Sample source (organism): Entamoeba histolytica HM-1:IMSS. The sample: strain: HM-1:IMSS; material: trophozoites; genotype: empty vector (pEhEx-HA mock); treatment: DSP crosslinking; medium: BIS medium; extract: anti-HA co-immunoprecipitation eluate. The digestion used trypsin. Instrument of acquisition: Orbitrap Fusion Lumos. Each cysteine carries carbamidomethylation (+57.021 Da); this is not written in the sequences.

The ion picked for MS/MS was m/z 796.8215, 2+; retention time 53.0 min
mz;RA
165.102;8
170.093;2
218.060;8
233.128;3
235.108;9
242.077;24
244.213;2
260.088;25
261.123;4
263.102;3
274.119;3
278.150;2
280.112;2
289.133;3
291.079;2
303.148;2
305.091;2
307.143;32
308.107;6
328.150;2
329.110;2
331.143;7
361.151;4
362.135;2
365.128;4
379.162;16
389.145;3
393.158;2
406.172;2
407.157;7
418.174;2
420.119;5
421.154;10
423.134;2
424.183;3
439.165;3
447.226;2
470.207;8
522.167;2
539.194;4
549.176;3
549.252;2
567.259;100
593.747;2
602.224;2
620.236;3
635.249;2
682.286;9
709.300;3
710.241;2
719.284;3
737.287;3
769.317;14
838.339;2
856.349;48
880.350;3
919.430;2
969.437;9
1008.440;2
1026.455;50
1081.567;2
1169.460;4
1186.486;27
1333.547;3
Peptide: GSDFCGLSSDPYCK
Probability correct: 0.99
Theoretical neutral mass: 1591.6283 Da; Precursor mass error: +0.1 ppm; Intensity explained: 87%; Bond coverage: 10 of 13; Protein match: C2 domain containing protein (EHI_059860, C4M344); Organism: Entamoeba histolytica; Measured neutral mass: 1591.628 Da; Order not fixed by the main ion series: G1-D3, C13-K14
Marked peaks: 218.060 -> int(CG), 233.128 -> int(PY-CO), 235.108 -> int(DF-CO), 242.077 -> b3-H2O, 260.088 -> b3, 261.123 -> int(PY), 263.102 -> int(DF), 280.112 -> int(FC-CO), 289.133 -> y2-H2O, 307.143 -> y2, 308.107 -> int(FC), 331.143 -> int(CGL), 365.128 -> int(FCG), 379.162 -> a4, 389.145 -> b4-H2O, 407.157 -> b4, 418.174 -> int(CGLS), 421.154 -> int(PYC), 423.134 -> int(DFC), 470.207 -> y3, 549.176 -> b5-H2O, 549.252 -> y4-H2O, 567.259 -> y4, 593.747 -> y10++, 682.286 -> y5, 709.300 -> a7, 719.284 -> b7-H2O, 737.287 -> b7, 769.317 -> y6, 838.339 -> y7-H2O, 856.349 -> y7, 969.437 -> y8, 1008.440 -> y9-H2O, 1026.455 -> y9, 1169.460 -> y10-NH3, 1186.486 -> y10, 1333.547 -> y11